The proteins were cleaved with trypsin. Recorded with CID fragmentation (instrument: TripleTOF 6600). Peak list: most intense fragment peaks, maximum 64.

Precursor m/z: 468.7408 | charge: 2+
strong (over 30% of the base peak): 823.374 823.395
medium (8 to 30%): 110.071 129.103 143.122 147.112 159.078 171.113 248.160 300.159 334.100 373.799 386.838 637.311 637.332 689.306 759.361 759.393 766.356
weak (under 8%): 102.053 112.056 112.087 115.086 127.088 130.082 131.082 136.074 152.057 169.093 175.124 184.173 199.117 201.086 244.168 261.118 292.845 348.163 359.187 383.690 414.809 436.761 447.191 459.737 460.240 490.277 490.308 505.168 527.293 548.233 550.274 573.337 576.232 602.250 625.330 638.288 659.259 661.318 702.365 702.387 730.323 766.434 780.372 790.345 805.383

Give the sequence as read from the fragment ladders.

From precursor m/z 468.7408 and charge 2+, the neutral mass comes to 935.467 Da.

y series, read from the C-terminus, starting from water plus a proton (19.018):
y1 147.112: +128.094 = K
y2 248.160: +101.048 = T
y(n) 637.332: +389.172 = a gap of unknown composition
y(n) 766.356: +129.024 = E
y(n) 823.395: +57.039 = G
Delta (MH+ - last y): 113.08 = L/I

For the b series, read from the N-terminus and start from a proton (1.007):
b2 171.113: +170.106 = tentatively A + V, or G + L/I, order unknown
b3 300.159: +129.046 = E
b4 447.191: +147.032 = M(+15.99)
b6 689.306: +242.115 = tentatively E + L/I, or N + Q, order unknown
Interval from the last b ion to the full peptide (MH+ less H2O): 229.16 = tentatively K + T, order unknown

Result: LGEM[Oxidation][gap 242.115]TK, incomplete where a mass is shown. L = Leu or Ile.

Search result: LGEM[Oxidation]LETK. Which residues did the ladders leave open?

LE weighs 242.127, for the gap of 242.115.
The peptide's calculated mass is 935.463 Da.

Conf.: 90%
Next best: IGEM[Oxidation]LETK [5%]
Explained peaks (first sequence): 147.112 (y1); 248.160 (y2); 637.332 (y5); 766.356 (y6); 383.690 (y6^2); 823.395 (y7); 171.113 (b2); 300.159 (b3); 447.191 (b4); 689.306 (b6); 129.103 (y1-18); 359.187 (y3-18); 702.365 (y6-64); 759.393 (y7-64); 805.383 (y7-18); 661.318 (a6); 459.737 (prec-18^2); 102.053 (immonium E); 460.240 (prec-18^2+i)